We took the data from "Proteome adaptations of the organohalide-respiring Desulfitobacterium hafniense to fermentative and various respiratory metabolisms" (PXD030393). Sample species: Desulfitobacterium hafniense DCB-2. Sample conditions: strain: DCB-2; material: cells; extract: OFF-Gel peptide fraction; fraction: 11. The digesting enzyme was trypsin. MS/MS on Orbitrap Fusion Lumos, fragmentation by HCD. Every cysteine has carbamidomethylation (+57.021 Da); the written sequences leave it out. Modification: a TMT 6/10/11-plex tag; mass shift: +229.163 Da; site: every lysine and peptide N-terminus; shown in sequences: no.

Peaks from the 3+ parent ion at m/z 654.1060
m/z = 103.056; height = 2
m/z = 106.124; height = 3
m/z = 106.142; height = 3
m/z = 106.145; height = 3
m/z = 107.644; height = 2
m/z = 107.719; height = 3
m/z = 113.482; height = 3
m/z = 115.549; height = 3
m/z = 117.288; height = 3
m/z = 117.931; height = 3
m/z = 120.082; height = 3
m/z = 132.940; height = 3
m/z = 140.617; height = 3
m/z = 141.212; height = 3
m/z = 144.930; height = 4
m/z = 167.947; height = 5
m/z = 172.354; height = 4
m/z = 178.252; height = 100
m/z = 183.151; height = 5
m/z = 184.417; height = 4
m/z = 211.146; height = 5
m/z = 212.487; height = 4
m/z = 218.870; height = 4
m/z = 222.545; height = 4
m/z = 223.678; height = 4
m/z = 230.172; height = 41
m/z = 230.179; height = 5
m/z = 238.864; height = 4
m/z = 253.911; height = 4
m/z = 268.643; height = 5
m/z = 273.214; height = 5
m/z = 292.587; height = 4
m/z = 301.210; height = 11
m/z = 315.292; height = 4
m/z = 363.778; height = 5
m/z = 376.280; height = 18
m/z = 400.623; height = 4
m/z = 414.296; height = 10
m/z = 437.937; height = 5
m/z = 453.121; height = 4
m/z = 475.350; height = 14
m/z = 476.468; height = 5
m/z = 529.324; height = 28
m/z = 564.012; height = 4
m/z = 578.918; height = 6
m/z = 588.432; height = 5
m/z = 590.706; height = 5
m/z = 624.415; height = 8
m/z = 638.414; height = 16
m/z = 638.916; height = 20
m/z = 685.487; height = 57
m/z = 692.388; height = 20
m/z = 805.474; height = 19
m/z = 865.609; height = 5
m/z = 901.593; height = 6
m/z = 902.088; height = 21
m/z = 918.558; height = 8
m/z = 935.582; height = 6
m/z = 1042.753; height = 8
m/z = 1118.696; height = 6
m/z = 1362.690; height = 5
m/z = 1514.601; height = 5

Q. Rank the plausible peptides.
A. {"ALDYILKPIVK": "99%"}

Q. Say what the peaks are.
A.
230.172 tag ion
273.214 a1
301.210 b1
376.280 y1
414.296 b2
475.350 y2
529.324 b3
588.432 y3
638.414 b7^2
638.916 b7^2 M+1
685.487 y4
692.388 b4
805.474 b5
918.558 b6
1042.753 y5

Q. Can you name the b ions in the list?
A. b1, b2, b3, b4, b5, b6 and b7.

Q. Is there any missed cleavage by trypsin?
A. There are none.

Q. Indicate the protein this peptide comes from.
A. Stage 0 sporulation protein A homolog (Dhaf_4304, B8FUN9), residues 96 to 106.

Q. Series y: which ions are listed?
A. y1, y2, y3, y4 and y5.